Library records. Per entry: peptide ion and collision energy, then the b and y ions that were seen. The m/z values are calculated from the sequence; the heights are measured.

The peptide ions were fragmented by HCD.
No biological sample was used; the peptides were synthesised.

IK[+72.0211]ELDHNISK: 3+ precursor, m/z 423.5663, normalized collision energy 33
147.1128 <88> "y1+"
234.1448 <100> "y2+"
299.6690 <19> "y5++"
314.2074 <46> "b2+"
347.2289 <56> "y3+"
357.1825 <14> "y6++"
404.7136 <25> "b6++"
413.7245 <12> "y7++"
443.2500 <37> "b3+"
461.2718 <39> "y4+"
461.7351 <34> "b7++"
478.2458 <8> "y8++"
556.3341 <5> "b4+"
578.3038 <34> "y9++"
598.3307 <39> "y5+"
671.3610 <15> "b5+"
713.3577 <36> "y6+"
808.4199 <14> "b6+"
826.4418 <40> "y7+"
922.4629 <22> "b7+"
955.4843 <23> "y8+"

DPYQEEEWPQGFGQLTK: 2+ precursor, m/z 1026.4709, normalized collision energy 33
147.1128 <6> "y1+"
213.0870 <24> "b2+"
248.1605 <11> "y2+"
361.2445 <7> "y3+"
376.1503 <18> "b3+"
489.3031 <3> "y4+"
504.2089 <17> "b4+"
546.3246 <16> "y5+"
633.2515 <16> "b5+"
693.3930 <6> "y6+"
750.4145 <28> "y7+"
762.2941 <8> "b6+"
878.4730 <5> "y8+"
891.3367 <17> "b7+"
975.5258 <100> "y9+"
1077.4160 <6> "b8+"
1161.6051 <25> "y10+"
1290.6477 <8> "y11+"
1419.6903 <12> "y12+"
1548.7329 <9> "y13+"
1676.7915 <3> "y14+"

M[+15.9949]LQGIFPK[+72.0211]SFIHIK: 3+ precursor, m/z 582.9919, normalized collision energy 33
147.1128 <18> "y1+"
260.1969 <21> "y2+"
261.1267 <19> "b2+"
389.1853 <25> "b3+"
397.2558 <39> "y3+"
446.2068 <29> "b4+"
502.2677 <3> "b8++"
510.3398 <15> "y4+"
521.3082 <93> "y8++"
559.2908 <25> "b5+"
594.8424 <18> "y9++"
657.4083 <16> "y5+"
706.3593 <12> "b6+"
744.4403 <71> "y6+"
944.5564 <17> "y7+"
1041.6091 <100> "y8+"
1188.6776 <14> "y9+"

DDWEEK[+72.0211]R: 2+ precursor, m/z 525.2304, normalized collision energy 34
175.1190 <24> "y1+"
231.0612 <9> "b2+"
375.2350 <33> "y2+"
410.2034 <3> "y5++"
417.1405 <3> "b3+"
504.2776 <62> "y3+"
546.1830 <2> "b4+"
633.3203 <100> "y4+"
819.3995 <42> "y5+"
934.4265 <1> "y6+"